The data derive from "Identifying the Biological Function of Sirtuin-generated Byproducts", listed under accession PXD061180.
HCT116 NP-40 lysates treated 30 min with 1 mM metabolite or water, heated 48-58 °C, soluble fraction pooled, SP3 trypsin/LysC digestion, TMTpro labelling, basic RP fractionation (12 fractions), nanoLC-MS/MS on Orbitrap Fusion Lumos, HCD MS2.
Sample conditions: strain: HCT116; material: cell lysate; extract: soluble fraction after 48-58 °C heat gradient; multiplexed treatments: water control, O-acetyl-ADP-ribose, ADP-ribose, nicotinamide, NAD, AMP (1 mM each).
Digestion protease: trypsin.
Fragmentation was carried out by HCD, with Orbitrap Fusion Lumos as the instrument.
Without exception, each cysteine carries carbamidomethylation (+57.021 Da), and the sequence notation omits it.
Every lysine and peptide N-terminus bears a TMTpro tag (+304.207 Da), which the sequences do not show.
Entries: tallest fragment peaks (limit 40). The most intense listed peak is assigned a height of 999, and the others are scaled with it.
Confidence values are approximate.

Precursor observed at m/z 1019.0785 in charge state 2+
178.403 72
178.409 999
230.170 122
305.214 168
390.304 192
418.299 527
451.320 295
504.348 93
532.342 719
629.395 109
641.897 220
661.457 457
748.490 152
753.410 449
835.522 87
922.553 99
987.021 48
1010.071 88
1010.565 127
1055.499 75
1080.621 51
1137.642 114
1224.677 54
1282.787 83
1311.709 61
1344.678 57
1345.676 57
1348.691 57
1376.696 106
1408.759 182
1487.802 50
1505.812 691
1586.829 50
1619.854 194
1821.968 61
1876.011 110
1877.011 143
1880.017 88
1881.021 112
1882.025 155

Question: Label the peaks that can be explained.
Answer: 451.320 [y1+ +K] | 661.457 [y3+ +PI] | 748.490 [y4+ +S] | 835.522 [y5+ +S] | 922.553 [y6+ +S] | 1080.621 [y8+ +GT] | 1137.642 [y9+ +G] | 1224.677 [y10+ +S] | 1311.709 [y11+ +S] | 1408.759 [y12+ +P] | 1505.812 [y13+ +P] | 753.410 [y13++] | 1619.854 [y14+ +N] | 418.299 [b1+ +I] | 532.342 [b2+ +N] | 629.395 [b3+ +P] | 1376.696 [b12+] | 1586.829 [b14+ +PI] | 1487.802 [y13-H2O+] | 390.304 [a1+] | 504.348 [a2+] | 1010.071 [parent-H2O++] | 1010.565 [parent-NH3++] | 305.214 [cleaved tag]

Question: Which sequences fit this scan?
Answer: INPPSSGGTSSSPIK
Certainty: confident, 99%

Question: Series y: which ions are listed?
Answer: y1, y3, y4, y5, y6, y8, y9, y10, y11, y12, y13 and y14.